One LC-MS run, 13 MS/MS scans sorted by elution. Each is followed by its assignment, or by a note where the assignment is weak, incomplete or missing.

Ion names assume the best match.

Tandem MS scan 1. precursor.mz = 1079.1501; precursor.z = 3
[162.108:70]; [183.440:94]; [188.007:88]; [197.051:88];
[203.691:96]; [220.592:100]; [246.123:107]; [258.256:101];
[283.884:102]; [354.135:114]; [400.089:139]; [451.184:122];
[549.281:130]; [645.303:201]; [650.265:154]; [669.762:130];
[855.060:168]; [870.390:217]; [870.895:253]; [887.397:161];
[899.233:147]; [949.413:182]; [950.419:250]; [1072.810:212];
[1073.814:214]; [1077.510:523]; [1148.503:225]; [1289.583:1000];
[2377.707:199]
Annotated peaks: y5 650.265, y8 949.413, y9 1077.510, y11 1289.583, y11^2 645.303, y15^2 870.390, y20^2 1148.503, a2 246.123, p-NH3^3 1072.810, y15^2+i 870.895, y8+i 950.419
Top candidate: WSSQSPHQHASFNPESHPDKGLESNNC(cam)R isolated at M+2 [0.60]

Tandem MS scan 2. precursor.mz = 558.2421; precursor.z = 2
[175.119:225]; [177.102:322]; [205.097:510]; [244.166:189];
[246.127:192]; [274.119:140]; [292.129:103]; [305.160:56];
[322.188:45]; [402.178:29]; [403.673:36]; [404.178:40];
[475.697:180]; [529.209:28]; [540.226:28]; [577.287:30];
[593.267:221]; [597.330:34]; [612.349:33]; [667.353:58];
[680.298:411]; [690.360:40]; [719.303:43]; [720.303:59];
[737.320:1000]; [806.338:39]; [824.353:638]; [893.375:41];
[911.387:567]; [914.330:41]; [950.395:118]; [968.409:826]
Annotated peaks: y1 175.119, y2 322.188, y5 593.267, y6 680.298, y7 737.320, y8 824.353, y9 911.387, y10 968.409, b2 205.097, b3 292.129, y2-NH3 305.160, y7-H2O 719.303, y7-NH3 720.303, y8-H2O 806.338, y8-H2O^2 403.673, y9-H2O 893.375, y10-H2O 950.395, y10-H2O^2 475.697, b3-H2O 274.119, a2 177.102
Top candidate: FGSSGSD(-h2o)SSFR [0.65]; alternatively FGSSGSDS(-h2o)SFR [0.10]; alternatively FGSSGSDSS(-h2o)FR [0.10]
The peaks do not settle the modification site.

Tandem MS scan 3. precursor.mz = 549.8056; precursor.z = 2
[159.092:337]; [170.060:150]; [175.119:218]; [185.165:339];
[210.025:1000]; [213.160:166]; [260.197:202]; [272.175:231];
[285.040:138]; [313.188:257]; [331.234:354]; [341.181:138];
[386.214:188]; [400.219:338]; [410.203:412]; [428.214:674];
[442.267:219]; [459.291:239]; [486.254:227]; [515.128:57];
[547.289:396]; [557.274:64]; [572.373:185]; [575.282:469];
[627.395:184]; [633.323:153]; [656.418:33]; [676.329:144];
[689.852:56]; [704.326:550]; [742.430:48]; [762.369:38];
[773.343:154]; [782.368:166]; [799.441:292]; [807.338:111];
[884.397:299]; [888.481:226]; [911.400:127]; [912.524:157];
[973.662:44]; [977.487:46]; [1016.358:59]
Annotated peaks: y1 175.119, y3 386.214, y5 627.395, y7 799.441, y8 912.524, a2 272.175, imm(W) 159.092
Top candidate: WIGDLKPNR [0.95]

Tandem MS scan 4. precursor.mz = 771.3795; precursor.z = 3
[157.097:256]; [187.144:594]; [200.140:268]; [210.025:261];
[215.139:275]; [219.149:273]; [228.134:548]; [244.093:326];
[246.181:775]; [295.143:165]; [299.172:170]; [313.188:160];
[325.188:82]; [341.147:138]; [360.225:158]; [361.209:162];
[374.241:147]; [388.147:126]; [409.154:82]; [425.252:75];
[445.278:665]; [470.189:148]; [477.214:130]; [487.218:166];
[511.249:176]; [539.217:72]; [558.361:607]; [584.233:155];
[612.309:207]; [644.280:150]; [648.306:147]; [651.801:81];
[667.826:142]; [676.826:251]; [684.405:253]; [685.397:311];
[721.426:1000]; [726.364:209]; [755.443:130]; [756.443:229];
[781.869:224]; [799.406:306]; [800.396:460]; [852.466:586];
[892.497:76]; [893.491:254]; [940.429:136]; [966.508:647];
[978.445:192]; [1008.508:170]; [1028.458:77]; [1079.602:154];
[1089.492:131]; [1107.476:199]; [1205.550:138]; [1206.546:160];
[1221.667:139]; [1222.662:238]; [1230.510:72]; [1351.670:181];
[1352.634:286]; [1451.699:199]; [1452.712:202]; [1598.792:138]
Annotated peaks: y2 246.181, y3 360.225, y7 684.405, y8 755.443, y9 892.497, y12^2 612.309, y13 1352.634, y13^2 676.826, y14 1451.699, y14^2 726.364, y15 1598.792, b2 157.097, b5 487.218, y13-H2O^2 667.826, b4-NH3 341.147, b5-NH3 470.189, b6-NH3 584.233, internal-PLN 325.188, internal-GSNE 388.147, y14+i 1452.712
Top candidate: VGSNENIFVESQ(deam)DHAGGPLNVK [0.30]; alternatively VGSNENIFVESQDHAGGPLN(deam)VK [0.15]
The peaks do not settle the modification site.

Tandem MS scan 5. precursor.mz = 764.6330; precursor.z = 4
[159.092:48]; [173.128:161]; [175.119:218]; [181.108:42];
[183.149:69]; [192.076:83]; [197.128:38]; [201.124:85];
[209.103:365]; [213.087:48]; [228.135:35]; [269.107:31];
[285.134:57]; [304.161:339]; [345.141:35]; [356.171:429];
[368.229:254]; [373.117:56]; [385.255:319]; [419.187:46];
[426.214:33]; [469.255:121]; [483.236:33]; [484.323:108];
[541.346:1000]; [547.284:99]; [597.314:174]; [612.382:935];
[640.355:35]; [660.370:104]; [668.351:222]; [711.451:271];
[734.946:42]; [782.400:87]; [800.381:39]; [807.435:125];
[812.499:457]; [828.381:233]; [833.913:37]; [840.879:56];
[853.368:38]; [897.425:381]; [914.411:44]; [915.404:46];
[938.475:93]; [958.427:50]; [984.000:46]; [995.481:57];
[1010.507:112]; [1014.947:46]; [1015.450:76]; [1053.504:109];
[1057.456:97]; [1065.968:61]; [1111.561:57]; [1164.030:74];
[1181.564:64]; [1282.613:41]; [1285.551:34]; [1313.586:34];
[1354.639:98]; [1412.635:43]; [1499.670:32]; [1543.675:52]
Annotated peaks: y1 175.119, y3 385.255, y4 484.323, y5 541.346, y6 612.382, y7 711.451, y8 812.499, b2 209.103, b3 356.171, b4 469.255, b5 597.314, b6 668.351, b7 828.381, b11 1313.586, b12 1412.635, b13 1543.675, b14^2 840.879, b15^2 914.411, b17^2 1014.947, y3-NH3 368.229, b20-NH3^2 1164.030, a2 181.108, a6 640.355, internal-TV-CO 173.128, internal-VP 197.128, internal-TV 201.124, internal-PD 213.087, internal-VAG 228.135, internal-MH 269.107, internal-HF 285.134, internal-C(cam)PD 373.117, b17^2+i 1015.450
Top candidate: AHFLQAC(cam)PDC(cam)LVMHFSNTITVAGVPIR isolated at M+1 [0.80]; alternatively AHFLQAC(cam)PDC(cam)LVMHFSN(deam)TITVAGVPIR [0.05]
Deamidation and a 13C precursor both add about 1 Da.

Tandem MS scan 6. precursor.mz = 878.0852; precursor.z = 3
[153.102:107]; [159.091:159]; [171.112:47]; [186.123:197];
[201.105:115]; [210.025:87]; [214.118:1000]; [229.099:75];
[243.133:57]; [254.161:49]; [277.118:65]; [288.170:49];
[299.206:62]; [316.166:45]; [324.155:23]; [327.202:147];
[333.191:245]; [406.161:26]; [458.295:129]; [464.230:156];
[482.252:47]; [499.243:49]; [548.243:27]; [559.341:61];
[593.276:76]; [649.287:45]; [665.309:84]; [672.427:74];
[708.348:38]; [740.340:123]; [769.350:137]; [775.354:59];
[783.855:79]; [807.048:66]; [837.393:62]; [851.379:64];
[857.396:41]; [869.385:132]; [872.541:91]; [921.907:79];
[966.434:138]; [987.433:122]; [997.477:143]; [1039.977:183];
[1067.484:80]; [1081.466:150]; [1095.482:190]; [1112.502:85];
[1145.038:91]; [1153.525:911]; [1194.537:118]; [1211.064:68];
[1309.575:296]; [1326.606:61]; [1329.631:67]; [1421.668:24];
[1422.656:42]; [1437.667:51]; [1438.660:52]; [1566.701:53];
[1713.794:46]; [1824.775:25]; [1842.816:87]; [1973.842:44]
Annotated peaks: y2 333.191, y3 464.230, y4 593.276, y5 740.340, y6 869.385, y7 997.477, y7^2 499.243, y8 1112.502, y18^2 1153.525, y18^3 769.350, y19^3 807.048, b2 214.118, b3 327.202, b12 1421.668, y2-NH3 316.166, y6-H2O 851.379, y8-NH3 1095.482, y8-NH3^2 548.243, y9-NH3 1194.537, a2 186.123, a3 299.206, internal-PM-CO 201.105, internal-PM 229.099, internal-PR 254.161, internal-EF 277.118, internal-EFE 406.161, internal-PMPR 482.252, internal-PMPRPE 708.348, imm(W) 159.091
Top candidate: (carb)-GLLPMPRPEEEEVDKEFEMWK [0.90]

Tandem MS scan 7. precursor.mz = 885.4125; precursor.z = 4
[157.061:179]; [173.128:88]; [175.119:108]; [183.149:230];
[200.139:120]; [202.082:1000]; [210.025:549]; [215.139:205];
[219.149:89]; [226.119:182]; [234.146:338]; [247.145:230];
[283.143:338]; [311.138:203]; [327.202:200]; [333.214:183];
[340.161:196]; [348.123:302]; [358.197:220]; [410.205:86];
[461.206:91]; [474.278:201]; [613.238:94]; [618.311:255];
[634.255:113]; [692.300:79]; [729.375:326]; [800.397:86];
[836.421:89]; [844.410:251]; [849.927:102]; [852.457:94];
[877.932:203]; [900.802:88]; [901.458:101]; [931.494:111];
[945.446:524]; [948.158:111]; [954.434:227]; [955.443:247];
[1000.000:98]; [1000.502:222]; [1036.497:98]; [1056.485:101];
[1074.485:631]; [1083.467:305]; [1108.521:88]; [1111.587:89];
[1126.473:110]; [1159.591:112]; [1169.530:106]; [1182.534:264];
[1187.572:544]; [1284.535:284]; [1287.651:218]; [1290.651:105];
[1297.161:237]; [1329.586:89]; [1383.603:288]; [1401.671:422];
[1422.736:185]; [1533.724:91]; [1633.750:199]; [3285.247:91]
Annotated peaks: y2 234.146, y3 333.214, y6 729.375, y7 844.410, y8 945.446, y9 1074.485, y10 1187.572, y12 1401.671, y14 1633.750, y16^2 955.443, b2 202.082, b10 1126.473, b12 1284.535, b13 1383.603, b13^2 692.300, y9-H2O 1056.485, b3-H2O 283.143, b12-NH3^2 634.255, internal-LT 215.139, internal-VF-CO 219.149, internal-VF 247.145, internal-FY 311.138, internal-TMD 348.123, internal-VFY 410.205, internal-LTMD 461.206
Top candidate: SNVNQMEHGETGVVFYLTMDVLETDC(cam)HVVSK [0.90]

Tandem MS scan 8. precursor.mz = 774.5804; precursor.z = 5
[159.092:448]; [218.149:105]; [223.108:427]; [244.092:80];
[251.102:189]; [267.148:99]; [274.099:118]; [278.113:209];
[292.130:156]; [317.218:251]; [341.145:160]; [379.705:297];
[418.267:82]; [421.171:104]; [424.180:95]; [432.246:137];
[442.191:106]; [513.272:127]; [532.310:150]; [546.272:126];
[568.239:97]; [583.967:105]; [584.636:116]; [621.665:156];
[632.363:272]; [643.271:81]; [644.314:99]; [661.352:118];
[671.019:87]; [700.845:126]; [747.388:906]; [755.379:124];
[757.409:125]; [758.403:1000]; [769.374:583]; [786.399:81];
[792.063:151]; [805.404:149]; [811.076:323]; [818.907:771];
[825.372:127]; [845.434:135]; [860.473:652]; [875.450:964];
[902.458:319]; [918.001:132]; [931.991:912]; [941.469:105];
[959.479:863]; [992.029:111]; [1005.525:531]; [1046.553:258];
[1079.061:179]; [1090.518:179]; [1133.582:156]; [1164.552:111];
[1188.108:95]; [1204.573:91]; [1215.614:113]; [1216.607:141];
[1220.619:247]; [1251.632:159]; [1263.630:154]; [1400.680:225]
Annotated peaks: y2 218.149, y3 317.218, y4 418.267, y5 532.310, y6 661.352, y7 758.403, y7^2 379.705, y8 845.434, y9 902.458, y10 959.479, y11 1090.518, b5 644.314, b6 757.409, b9 1164.552, b10 1263.630, b11 1400.680, b11^2 700.845, b12^2 769.374, b13^2 818.907, b13^3 546.272, b14^2 875.450, b14^3 583.967, b15^2 931.991, b15^3 621.665, b16^2 1005.525, b17^2 1079.061, b20^2 1215.614, y10-H2O 941.469, internal-NE 244.092, internal-YN 278.113, internal-GAY 292.130, internal-PEN 341.145, internal-FTDG 421.171, internal-PENT 442.191
Top candidate: LRNEMLFMEVHHVLIFFTDGAYNMGGSPENTVAK isolated at M+1 [0.98]

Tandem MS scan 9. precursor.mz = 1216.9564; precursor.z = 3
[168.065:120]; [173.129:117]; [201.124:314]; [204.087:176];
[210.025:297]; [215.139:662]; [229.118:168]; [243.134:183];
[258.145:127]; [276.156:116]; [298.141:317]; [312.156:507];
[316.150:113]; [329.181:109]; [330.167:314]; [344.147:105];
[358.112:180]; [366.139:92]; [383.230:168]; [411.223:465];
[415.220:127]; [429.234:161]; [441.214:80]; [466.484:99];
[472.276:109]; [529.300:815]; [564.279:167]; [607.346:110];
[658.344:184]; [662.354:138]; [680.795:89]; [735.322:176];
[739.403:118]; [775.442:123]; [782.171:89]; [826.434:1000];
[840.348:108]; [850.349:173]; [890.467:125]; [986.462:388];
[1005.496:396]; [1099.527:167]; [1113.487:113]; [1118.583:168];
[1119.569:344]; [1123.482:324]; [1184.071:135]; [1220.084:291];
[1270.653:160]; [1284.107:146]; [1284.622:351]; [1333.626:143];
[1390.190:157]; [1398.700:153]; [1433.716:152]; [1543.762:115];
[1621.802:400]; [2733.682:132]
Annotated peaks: y2 276.156, y4 472.276, y5 529.300, y6 658.344, y8 826.434, y9 986.462, y13 1398.700, y22^2 1184.071, y24^2 1284.107, y25^2 1333.626, y26^2 1390.190, b2 229.118, b3 330.167, b4 429.234, y2-H2O 258.145, b3-H2O 312.156, b4-H2O 411.223, b7-H2O 739.403, a2 201.124, internal-TL 215.139, internal-PAE 298.141, internal-DTV 316.150, internal-VQT 329.181, internal-DTVV 415.220
Top candidate: IDTVVQTLLVEAEGTQETVSHN(deam)ALLC(cam)PAEGPVEK [0.50]; alternatively IDTVVQTLLVEAEGTQ(deam)ETVSHNALLC(cam)PAEGPVEK [0.30]
The peaks do not settle the modification site.

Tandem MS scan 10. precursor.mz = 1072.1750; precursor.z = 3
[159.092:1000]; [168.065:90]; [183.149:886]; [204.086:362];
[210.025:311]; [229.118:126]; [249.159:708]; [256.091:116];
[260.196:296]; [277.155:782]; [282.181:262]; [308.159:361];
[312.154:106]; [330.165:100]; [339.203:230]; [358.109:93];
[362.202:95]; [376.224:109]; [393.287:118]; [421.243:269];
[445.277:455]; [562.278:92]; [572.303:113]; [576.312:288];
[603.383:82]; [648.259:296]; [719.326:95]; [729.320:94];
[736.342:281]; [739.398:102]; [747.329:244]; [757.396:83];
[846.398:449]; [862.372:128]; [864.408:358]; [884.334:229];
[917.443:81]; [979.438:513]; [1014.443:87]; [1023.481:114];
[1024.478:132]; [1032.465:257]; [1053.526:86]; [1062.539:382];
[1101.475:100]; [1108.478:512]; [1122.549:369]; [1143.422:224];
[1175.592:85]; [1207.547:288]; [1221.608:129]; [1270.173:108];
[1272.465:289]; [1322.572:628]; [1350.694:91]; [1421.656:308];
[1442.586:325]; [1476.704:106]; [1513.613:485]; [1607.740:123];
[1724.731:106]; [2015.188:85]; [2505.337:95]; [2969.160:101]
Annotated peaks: y2 260.196, y4 445.277, y5 576.312, y6 736.342, y7 864.408, y8 979.438, y9 1108.478, y10 1207.547, y11 1322.572, y12 1421.656, y13 1607.740, b2 277.155, b3 376.224, b9 1023.481, b10 1122.549, b11 1221.608, y6-NH3 719.326, b14-H2O 1476.704, a2 249.159, internal-VE 229.118, internal-PSQGYD 648.259, imm(W) 159.092, b9+i 1024.478
Top candidate: YIVPSQGYDVVADSLWVDVEDQC(cam)MGQLK [0.99]

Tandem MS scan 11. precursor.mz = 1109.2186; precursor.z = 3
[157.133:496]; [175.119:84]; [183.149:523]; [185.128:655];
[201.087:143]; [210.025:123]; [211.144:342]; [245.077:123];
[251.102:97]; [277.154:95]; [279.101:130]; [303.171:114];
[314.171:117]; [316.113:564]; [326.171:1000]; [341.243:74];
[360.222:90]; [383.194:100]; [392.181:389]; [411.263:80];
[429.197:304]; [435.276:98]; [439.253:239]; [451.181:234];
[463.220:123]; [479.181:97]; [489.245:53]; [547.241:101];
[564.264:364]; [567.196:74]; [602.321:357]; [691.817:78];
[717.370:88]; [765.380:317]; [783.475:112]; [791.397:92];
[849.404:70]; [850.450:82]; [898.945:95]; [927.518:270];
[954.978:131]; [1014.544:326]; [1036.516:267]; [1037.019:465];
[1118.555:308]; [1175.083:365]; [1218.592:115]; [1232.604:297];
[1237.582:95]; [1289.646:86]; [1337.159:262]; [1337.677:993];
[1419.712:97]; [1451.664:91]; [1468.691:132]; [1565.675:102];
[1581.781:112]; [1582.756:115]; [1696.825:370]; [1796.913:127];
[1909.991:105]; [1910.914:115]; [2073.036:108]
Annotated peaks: none made
Top candidate: no confident match

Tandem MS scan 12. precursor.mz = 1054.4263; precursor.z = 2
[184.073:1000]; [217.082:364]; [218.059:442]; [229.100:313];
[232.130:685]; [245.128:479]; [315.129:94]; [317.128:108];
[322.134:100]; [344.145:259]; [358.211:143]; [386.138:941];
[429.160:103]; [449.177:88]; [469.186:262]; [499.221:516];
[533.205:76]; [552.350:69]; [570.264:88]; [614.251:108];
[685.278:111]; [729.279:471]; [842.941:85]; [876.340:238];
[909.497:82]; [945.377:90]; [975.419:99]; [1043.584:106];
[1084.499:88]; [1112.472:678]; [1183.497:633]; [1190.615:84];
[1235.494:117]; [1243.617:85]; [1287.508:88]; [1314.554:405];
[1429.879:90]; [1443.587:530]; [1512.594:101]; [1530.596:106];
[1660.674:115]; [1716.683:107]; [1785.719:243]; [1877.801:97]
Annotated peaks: y2 232.130, y4 449.177, b3 386.138, b4 499.221, b5 614.251, b6 729.279, b7 876.340, b8 975.419, b9 1112.472, b10 1183.497, b11 1314.554, b12 1443.587, b13 1530.596, b15 1716.683, b13-H2O 1512.594, a2 229.100, internal-ES 217.082, internal-GC(cam) 218.059, internal-GC(cam)V 317.128, internal-IDD 344.145, internal-HAME 469.186
Top candidate: C(pyrocam)LEIDDFVHAMESEGC(cam)VN [0.70]

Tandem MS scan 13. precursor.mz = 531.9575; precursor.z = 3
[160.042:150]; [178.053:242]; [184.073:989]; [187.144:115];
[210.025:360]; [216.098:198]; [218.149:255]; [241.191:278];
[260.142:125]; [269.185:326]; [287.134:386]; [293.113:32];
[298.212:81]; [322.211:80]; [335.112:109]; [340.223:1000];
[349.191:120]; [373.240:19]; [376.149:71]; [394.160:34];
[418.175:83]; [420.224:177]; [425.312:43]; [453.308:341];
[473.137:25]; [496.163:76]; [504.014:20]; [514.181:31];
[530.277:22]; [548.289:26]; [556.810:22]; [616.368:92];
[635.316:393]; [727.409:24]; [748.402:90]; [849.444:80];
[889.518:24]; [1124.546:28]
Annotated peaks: y2 218.149, y3 349.191, y4 420.224, y5 548.289, y6 635.316, y7 748.402, y8 849.444, b2 269.185, b3 340.223, b4 453.308, b5 616.368, y10-NH3 1124.546, b3-H2O 322.211, b6-H2O 727.409, a2 241.191, a4 425.312, internal-SQ 216.098, internal-MK 260.142, internal-SQA 287.134, internal-YE 293.113, internal-LAL 298.212, internal-YET-H2O 376.149, internal-YET 394.160, internal-SQAM 418.175
Top candidate: (ac)-LLALYETISQAMKA [0.85]

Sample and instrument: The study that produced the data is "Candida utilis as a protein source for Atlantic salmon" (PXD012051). The origin of the sample is Salmo salar. Recorded for this sample: material: blood plasma. Digest: trypsin. The measurements were made on Q Exactive.